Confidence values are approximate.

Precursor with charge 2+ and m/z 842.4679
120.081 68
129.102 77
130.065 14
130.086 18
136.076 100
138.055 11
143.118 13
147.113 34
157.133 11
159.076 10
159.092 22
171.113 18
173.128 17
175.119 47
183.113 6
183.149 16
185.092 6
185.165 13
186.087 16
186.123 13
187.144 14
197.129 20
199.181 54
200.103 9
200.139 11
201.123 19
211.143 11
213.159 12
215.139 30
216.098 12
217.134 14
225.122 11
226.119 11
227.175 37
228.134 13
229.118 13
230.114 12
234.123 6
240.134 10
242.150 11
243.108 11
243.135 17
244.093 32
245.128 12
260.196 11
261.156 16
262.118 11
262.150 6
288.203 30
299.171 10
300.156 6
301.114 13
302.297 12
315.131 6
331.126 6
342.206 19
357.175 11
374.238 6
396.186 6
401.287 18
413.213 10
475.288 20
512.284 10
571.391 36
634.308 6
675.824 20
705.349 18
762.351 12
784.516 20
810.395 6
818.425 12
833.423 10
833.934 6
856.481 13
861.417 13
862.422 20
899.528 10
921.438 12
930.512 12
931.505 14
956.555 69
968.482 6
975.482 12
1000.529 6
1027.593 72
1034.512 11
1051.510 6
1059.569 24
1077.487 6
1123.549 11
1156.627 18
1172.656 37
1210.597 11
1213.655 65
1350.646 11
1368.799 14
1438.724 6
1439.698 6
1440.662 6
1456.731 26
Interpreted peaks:
mz,ion
147.11,y1 +K
261.16,y2 +N
374.24,y3 +L
475.29,y4 +T
1059.57,y9
1172.66,y10 +L
171.11,b2 +VA
299.17,b3 +Q
413.21,b4 +N
512.28,b5 +V
129.10,y1-H2O
130.09,y1-NH3
396.19,b4-NH3
143.12,a2
Best candidate: VAQNVLEEVNITLNK
P(correct): 90%
Modifications: none
Monoisotopic mass: 1682.9203 Da
Precursor mass error: +0.6 ppm
Intensity explained: 16%
Bond coverage: 9 of 14

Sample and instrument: enzyme=trypsin.